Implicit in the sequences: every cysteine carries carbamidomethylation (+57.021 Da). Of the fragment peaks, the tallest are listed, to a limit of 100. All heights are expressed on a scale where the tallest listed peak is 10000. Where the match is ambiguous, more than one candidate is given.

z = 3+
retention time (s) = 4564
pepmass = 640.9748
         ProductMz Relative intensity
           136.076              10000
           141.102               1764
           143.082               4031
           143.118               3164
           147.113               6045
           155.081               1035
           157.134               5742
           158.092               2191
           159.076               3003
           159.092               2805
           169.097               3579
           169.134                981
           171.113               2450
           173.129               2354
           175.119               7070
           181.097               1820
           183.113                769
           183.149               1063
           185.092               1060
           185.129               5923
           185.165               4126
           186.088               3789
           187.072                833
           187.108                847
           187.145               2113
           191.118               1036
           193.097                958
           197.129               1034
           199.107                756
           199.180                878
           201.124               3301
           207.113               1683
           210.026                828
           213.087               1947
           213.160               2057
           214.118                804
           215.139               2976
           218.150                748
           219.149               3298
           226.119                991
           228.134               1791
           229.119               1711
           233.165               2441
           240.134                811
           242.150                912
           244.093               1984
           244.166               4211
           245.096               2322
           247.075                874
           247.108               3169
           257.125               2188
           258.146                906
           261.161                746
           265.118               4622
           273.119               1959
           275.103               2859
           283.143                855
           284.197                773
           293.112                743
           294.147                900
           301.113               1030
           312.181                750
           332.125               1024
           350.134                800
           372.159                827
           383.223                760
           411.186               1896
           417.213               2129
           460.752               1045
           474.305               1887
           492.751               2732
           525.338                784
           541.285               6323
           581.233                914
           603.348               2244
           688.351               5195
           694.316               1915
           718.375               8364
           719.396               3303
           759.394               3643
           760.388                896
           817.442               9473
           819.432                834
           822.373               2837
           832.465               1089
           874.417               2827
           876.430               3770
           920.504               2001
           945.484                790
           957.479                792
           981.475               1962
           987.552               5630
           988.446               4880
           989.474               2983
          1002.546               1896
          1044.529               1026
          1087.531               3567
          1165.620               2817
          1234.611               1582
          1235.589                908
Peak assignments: 157.134 a2, 158.092 y1-NH3, 175.119 y1, 185.129 b2, 257.125 AAN internal, 301.113 NAD internal, 312.181 y2, 541.285 y5, 688.351 y6, 759.394 y7, 874.417 y8, 988.446 y9, 1087.531 y10, 1234.611 y11
Proposed sequence: LAANADMFVNDAFGTAHR (confidence 99%)
Molecular formula: C83H125N25O26S | Calculated mass: 1919.8948 Da | Precursor error: +4.0 ppm | Bond coverage: 10 of 17 | Observed mass: 1919.903 Da

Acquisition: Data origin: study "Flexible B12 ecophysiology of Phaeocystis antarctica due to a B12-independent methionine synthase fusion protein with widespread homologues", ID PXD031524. Organism: Phaeocystis antarctica. Peptides were produced with trypsin as the protease. Note that the instrument was Q Exactive.